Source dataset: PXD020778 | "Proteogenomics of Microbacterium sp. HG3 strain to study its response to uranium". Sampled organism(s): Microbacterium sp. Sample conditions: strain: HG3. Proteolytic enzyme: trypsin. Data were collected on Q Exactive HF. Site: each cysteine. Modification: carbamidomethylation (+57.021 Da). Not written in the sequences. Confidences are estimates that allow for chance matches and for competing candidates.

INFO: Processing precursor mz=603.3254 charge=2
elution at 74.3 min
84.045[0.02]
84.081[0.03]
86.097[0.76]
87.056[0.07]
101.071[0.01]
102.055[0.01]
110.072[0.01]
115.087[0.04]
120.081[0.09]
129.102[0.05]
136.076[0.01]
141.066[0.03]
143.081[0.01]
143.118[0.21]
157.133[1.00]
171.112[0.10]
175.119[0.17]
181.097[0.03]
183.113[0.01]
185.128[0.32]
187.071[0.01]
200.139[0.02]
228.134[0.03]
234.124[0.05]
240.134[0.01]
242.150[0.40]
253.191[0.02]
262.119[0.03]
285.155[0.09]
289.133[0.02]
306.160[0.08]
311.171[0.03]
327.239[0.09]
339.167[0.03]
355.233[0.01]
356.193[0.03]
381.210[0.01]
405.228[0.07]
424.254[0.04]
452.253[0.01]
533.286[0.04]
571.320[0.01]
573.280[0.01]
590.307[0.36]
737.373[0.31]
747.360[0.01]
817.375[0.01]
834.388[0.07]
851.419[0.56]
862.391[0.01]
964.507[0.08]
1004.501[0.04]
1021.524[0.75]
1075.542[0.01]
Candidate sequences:
1. AIGLNFGQVMR [0.99]
Mods: none
Chemical formula: C53H88N16O14S
Calculated mass: 1204.6387 Da
Mass error: -2.0 ppm
Intensity explained: 93%
Peaks accounted for: y1 at 175.12, y2 at 306.16, y3 at 405.23, y4 at 533.29, y5 at 590.31, y6 at 737.37, y7 at 851.42, y8 at 964.51, y9 at 1021.52, b2 at 185.13, b3 at 242.15, b4 at 355.23, y2-NH3 at 289.13, y5-NH3 at 573.28, y7-NH3 at 834.39, y9-NH3 at 1004.50, b5-NH3 at 452.25, a2 at 157.13, a4 at 327.24, int. IG-CO at 143.12, int. IG at 171.11, int. LN-CO at 200.14, int. LN at 228.13, int. NF-CO at 234.12, int. NF at 262.12, int. GLN at 285.16, imm Q-NH3 at 84.05, imm L/I at 86.10, imm N at 87.06, imm Q at 101.07, imm F at 120.08